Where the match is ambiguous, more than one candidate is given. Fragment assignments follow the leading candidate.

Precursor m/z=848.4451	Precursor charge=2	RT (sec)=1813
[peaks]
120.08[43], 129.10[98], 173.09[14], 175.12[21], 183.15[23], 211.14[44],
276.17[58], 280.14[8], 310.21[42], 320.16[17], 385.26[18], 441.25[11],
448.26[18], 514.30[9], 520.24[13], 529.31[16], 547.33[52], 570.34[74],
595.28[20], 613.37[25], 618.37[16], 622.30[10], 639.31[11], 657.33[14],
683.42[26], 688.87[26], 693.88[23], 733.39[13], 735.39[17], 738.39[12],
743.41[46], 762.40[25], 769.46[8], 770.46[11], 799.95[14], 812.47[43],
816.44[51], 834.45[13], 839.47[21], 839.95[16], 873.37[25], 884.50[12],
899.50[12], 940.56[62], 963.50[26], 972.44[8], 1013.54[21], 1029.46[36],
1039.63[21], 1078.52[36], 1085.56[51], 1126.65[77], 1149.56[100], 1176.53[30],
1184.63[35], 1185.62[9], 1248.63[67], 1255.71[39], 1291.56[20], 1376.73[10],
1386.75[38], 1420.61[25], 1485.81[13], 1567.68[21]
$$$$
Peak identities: 175.12 = y1 | 622.30 = y5 | 735.39 = y6 | 834.45 = y7 | 963.50 = y8 | 1078.52 = y9 | 1149.56 = y10 | 1248.63 = y11 | 1376.73 = y12 | 688.87 = y12^2 | 762.40 = y13^2 | 173.09 = b2 | 320.16 = b3 | 448.26 = b4 | 547.33 = b5 | 618.37 = b6 | 733.39 = b7 | 816.44 = y7-H2O | 899.50 = y8-CH4SO | 1085.56 = y10-CH4SO | 1184.63 = y11-CH4SO | 529.31 = b5-H2O | 120.08 = imm(F)
Sequence: TAFKVADEVLM[Oxidation]NSVR
Assignment confidence: 0.99
Could also be: none in contention
Mods: oxidation on M11
Molecular formula: C73H122N20O24S
Mass error: +5.6 ppm
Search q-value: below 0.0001
From protein: Cell division protein FtsZ (ftsZ, Q6LXB6)
Taxon: Methanococcus maripaludis
Precursor neutral mass: 1694.876 Da
Residues whose order the peaks leave open: T1-A2, M11-V14
Looks chimeric with: KFEDFGVYDSFGER, charge 2, m/z 848.39; its peaks: 276.17 = b2 | 520.24 = b4 | 595.28 = y5 | 873.37 = y7 | 972.44 = y8 | 1029.46 = y9 | 1176.53 = y10 | 1291.56 = y11 | 1420.61 = y12 | 1567.68 = y13

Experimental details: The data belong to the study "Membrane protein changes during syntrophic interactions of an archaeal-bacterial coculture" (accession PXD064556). The study's record names Nitratidesulfovibrio vulgaris str. Hildenborough and Methanococcus maripaludis S2. The sample: treatment: monoculture; material: whole cells; medium: CCMA medium, anaerobic, 37 °C; time: stationary phase. Protease used: trypsin. Instrument = Orbitrap Exploris 480; fragmentation = HCD.